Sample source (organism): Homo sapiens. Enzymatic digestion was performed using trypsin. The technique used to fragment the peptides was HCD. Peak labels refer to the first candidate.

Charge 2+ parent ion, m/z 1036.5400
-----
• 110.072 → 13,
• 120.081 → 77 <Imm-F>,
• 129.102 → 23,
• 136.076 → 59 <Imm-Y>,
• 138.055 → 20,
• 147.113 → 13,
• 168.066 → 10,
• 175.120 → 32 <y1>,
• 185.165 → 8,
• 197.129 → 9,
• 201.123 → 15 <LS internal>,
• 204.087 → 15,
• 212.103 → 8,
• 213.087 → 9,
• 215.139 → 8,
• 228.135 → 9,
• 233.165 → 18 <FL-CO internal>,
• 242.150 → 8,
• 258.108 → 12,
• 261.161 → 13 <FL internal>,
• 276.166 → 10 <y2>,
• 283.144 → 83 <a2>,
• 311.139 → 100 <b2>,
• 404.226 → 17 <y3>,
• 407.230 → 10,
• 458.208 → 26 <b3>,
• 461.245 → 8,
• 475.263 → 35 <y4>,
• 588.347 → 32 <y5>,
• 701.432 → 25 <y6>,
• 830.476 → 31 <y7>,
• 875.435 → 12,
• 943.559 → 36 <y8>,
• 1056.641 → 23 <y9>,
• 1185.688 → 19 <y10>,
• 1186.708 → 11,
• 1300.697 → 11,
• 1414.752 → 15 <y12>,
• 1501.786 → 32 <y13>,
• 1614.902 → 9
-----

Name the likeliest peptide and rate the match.
FYFLSNDELLEILAQTR - 99%